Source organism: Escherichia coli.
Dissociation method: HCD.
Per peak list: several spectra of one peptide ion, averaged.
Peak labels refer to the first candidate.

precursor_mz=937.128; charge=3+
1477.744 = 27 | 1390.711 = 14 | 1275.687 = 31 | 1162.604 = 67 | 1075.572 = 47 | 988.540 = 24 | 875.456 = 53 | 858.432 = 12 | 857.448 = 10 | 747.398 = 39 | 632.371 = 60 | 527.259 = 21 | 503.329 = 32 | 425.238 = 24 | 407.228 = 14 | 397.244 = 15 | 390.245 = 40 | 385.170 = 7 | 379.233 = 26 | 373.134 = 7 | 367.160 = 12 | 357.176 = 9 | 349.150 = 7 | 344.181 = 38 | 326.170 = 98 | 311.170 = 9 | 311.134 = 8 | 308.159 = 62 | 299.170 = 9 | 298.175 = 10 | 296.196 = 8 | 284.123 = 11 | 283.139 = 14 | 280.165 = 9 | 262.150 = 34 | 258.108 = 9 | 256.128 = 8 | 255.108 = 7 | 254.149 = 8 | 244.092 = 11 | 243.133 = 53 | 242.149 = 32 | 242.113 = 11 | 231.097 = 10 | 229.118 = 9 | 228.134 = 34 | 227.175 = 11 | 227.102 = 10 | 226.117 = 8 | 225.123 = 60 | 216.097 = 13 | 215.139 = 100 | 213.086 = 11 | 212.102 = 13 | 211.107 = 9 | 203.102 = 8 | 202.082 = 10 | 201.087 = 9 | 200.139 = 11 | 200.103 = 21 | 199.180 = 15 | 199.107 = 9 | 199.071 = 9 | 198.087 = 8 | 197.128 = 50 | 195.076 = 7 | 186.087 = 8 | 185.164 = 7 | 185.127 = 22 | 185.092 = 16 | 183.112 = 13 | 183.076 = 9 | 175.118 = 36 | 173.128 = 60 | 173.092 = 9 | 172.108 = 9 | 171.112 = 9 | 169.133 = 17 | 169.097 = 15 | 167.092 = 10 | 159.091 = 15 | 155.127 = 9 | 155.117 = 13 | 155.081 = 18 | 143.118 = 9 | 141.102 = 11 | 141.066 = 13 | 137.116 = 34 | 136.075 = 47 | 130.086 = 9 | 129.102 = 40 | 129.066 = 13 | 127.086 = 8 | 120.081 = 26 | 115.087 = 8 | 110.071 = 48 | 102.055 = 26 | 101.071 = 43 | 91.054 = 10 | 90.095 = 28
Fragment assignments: 175.118 y1 +R | 262.150 y2 +S | 390.245 y3 +K | 503.329 y4 +I | 632.371 y5 +E | 747.398 y6 +D | 875.456 y7 +Q | 988.540 y8 +I | 1075.572 y9 +S | 1162.604 y10 +S | 1275.687 y11 +L | 1390.711 y12 +D | 1477.744 y13 +S | 243.133 b2 +EL | 344.181 b3 +T | 857.448 y7-H2O | 858.432 y7-NH3 | 225.123 b2-H2O | 326.170 b3-H2O | 425.238 b4-H2O | 102.055 a1 | 215.139 a2 | 155.081 AT-H2O internal | 172.108 QA-CO internal | 173.092 AT internal | 185.092 TT-H2O internal | 198.087 TN-H2O internal | 200.103 QA internal | 200.139 VQ-CO internal | 202.082 NS internal | 203.102 TT internal | 216.097 TN internal | 228.134 VQ internal | 229.118 DL internal | 242.149 IQ internal | 244.092 QD internal | 299.170 VQA internal | 357.176 IQD internal | 373.134 QDE internal | 101.071 imm(Q)
Assignment: ELTVQATTGTNSESDLSSIQDEIKSR (prob. 0.99)
Chemical formula: C114H193N33O49
Source protein: Flagellin (fliC, P04949)
Residues: 94-119
Stretches of unproven order: E1-L2, V4-E13